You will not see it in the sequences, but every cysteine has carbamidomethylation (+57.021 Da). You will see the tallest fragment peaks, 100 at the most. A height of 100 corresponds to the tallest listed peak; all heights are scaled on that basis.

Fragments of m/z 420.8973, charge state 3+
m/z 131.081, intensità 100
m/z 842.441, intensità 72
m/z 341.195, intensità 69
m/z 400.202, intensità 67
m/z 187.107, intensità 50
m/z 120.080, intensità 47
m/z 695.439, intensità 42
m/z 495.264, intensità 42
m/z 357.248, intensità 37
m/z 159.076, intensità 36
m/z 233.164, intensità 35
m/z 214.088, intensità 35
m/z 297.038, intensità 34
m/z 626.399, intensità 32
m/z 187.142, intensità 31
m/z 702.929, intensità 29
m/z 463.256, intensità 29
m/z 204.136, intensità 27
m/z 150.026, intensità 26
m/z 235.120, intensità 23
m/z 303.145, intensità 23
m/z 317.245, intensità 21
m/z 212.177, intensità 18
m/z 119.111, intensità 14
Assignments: immonium F 120.080; a2 131.081; b2 159.076; y2-NH3 187.107; y2 204.136; y3 341.195; y8^2 495.264; y7 842.441
Leading candidate: SAIFM(+15.99)QLIHGK
Confidence: 98%
Modified residues: oxidation on M5 | Chemical formula: C57H93N15O15S | Precursor error: +0.3 ppm | Explained intensity: 47% | Cleavages seen: 5 of 10 | Observed mass: 1259.670 Da | Order not fixed by the main ion series: S1-A2, M5-I8, G10-K11

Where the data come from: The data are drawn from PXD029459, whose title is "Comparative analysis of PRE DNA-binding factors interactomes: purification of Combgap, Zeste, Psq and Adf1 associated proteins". The sample material stems from Drosophila melanogaster. enzyme=trypsin. Instrument: Orbitrap Fusion Lumos.